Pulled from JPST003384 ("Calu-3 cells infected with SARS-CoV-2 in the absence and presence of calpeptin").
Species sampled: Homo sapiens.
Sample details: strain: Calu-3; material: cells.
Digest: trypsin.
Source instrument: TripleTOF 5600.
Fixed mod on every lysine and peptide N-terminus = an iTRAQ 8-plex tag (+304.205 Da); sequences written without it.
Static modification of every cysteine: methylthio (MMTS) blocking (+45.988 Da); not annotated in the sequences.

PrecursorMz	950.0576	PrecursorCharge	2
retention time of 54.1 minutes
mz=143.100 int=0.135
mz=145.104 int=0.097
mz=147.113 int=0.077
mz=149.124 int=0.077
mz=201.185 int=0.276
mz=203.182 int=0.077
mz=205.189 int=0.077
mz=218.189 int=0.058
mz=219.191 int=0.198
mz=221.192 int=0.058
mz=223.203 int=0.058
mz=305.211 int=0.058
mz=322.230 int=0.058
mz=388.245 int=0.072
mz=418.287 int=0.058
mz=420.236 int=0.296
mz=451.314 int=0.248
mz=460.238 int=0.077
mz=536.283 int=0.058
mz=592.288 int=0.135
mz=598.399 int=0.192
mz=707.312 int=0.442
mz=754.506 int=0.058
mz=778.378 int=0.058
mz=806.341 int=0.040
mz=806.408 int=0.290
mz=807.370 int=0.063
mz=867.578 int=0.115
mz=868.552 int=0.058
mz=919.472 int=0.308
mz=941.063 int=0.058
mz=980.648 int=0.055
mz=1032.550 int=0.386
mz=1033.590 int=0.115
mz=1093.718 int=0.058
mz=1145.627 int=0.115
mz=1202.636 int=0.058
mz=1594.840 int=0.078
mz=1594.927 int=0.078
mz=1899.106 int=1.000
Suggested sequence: DGDDVIIIGVFK
Confidence: high, 99%
Molecular formula: C73[13C]14H143N19[15N]2O25
Backbone bonds with an ion: 9 of 11
Protein match: Protein disulfide-isomerase A4 (PDIA4, P13667)
Order taken from the database: G2-D3, V10-F11
Explained peaks:
mz,ion
305.211,whole tag
420.236,b1
451.314,y1
592.288,b3
707.312,b4
919.472,b6
941.063,precursor-18(2+)
980.648,y6
1032.550,b7
1093.718,y7
1145.627,b8
1202.636,b9